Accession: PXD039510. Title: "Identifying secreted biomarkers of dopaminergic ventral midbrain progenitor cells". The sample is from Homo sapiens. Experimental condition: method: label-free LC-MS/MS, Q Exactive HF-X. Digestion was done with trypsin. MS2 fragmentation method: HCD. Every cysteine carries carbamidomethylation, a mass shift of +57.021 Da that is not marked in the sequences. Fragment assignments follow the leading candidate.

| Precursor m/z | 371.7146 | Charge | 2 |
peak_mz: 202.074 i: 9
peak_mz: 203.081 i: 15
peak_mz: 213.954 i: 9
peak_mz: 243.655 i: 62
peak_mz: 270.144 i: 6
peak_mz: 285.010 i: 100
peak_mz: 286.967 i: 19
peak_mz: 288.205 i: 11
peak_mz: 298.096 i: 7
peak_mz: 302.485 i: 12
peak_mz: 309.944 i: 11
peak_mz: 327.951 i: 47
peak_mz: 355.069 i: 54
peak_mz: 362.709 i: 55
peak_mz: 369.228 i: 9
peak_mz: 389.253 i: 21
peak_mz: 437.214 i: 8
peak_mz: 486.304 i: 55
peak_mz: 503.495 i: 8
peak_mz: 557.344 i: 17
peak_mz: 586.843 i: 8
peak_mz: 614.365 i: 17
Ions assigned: 288.205: y(2) +IR, 389.253: y(3) +T, 486.304: y(4) +P, 243.655: y(4)^2+, 557.344: y(5) +A, 614.365: y(6) +G, 437.214: b(5)-H2O, 362.709: prec-H2O^2+, 270.144: internal APT
Match: QGAPTIR (99%)
Modifications: none; Chemical formula: C31H55N11O10; Precursor mass error: +1.8 ppm; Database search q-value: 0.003; From protein: Insulin-like growth factor-binding protein 2 (IGFBP2, P18065); Taxon: Homo sapiens; Termini: one end was not made by the enzyme; Order not shown by the fragments: I6-R7